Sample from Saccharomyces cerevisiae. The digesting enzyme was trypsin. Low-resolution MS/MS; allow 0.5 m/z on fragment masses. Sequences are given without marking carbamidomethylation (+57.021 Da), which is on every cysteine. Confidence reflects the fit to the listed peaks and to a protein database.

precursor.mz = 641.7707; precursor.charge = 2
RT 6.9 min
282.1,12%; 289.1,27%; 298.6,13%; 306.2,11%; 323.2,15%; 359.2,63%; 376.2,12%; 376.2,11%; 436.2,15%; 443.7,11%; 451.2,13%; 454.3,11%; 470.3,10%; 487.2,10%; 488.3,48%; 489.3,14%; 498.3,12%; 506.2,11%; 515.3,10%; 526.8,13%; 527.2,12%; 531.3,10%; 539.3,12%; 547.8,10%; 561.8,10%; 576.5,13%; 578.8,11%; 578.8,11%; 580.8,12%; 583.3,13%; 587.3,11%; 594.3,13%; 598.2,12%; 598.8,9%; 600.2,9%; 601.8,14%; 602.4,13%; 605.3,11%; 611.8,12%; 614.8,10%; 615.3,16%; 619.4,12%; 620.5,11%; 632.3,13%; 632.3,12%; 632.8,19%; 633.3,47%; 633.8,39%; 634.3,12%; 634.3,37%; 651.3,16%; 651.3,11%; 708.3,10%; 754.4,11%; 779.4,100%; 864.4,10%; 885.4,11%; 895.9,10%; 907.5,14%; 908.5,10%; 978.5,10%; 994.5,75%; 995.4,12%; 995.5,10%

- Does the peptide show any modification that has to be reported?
  None.

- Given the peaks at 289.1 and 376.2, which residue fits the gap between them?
  Peak-to-peak difference 87.1; matches serine (S), residue mass 87.0.

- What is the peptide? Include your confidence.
    CQSQGAYEPDK: secure, 99%

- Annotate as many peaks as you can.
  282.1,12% [n/a]; 289.1,27% [b2]; 298.6,13% [n/a]; 306.2,11% [n/a]; 323.2,15% [n/a]; 359.2,63% [y3]; 376.2,12% [b3]; 376.2,11% [n/a]; 436.2,15% [n/a]; 443.7,11% [n/a]; 451.2,13% [n/a]; 454.3,11% [y8²⁺]; 470.3,10% [y4-H2O]; 487.2,10% [b4-NH3]; 488.3,48% [y4]; 489.3,14% [y4 iso1]; 498.3,12% [n/a]; 506.2,11% [n/a]; 515.3,10% [n/a]; 526.8,13% [n/a]; 527.2,12% [n/a]; 531.3,10% [n/a]; 539.3,12% [n/a]; 547.8,10% [n/a]; 561.8,10% [y10²⁺]; 576.5,13% [n/a]; 578.8,11% [n/a]; 578.8,11% [n/a]; 580.8,12% [n/a]; 583.3,13% [n/a]; 587.3,11% [n/a]; 594.3,13% [n/a]; 598.2,12% [n/a]; 598.8,9% [n/a]; 600.2,9% [n/a]; 601.8,14% [n/a]; 602.4,13% [n/a]; 605.3,11% [n/a]; 611.8,12% [n/a]; 614.8,10% [n/a]; 615.3,16% [b6-NH3]; 619.4,12% [n/a]; 620.5,11% [n/a]; 632.3,13% [b6]; 632.3,12% [n/a]; 632.8,19% [precursor-H2O²⁺]; 633.3,47% [n/a]; 633.8,39% [n/a]; 634.3,12% [n/a]; 634.3,37% [n/a]; 651.3,16% [y5]; 651.3,11% [n/a]; 708.3,10% [n/a]; 754.4,11% [n/a]; 779.4,100% [y7]; 864.4,10% [n/a]; 885.4,11% [n/a]; 895.9,10% [n/a]; 907.5,14% [y8]; 908.5,10% [y8 iso1]; 978.5,10% [n/a]; 994.5,75% [y9]; 995.4,12% [y9 iso1]; 995.5,10% [n/a]

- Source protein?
  Autophagy-related protein 22 (ATG22, P25568), residues 189 to 199.